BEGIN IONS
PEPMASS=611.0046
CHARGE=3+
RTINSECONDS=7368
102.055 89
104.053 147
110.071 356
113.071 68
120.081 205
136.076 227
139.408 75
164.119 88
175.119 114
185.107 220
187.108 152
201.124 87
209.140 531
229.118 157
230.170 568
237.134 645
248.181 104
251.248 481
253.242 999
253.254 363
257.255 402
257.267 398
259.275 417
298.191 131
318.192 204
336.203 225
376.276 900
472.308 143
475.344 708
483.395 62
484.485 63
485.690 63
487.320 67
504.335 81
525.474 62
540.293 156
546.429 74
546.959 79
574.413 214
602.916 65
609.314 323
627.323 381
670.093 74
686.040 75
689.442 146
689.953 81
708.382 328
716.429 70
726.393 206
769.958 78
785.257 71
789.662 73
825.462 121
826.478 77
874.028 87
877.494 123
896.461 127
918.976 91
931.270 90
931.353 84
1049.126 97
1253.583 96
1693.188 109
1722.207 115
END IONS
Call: HVVFGSVVEGMDVVK[+229.1629] (99%)
PTMs: a TMT 6/10/11-plex tag on K15 | Molecular formula: C80[13C]4H136N19[15N]O23S | Monoisotopic mass: 1829.9912 Da | Precursor mass error: +0.4 ppm | Bond coverage: 11 of 14 | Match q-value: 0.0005 | Protein match: Peptidyl-prolyl cis-trans isomerase (MGAL_10B026660, A0A8B6BIH5) | Location: 140-154 | Precursor neutral mass: 1829.992 Da
Fragment ions: imm. E 102.055, imm. M 104.053, imm. H 110.071, imm. F 120.081, SV internal 187.108, VE-CO internal 201.124, a(2) 209.140, VE internal 229.118, tag ion 230.170, b(2) 237.134, b(3)-H2O 318.192, b(3) 336.203, y(1) 376.276, y(2) 475.344, b(5) 540.293, y(3) 574.413, b(6)-H2O 609.314, b(6) 627.323, y(4) 689.442, b(7)-H2O 708.382, b(7) 726.393, b(8) 825.462, y(6) 877.494

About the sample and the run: This sample is of Mytilus galloprovincialis origin. Protease for the digest: trypsin. Spectra were acquired on LTQ Orbitrap Elite.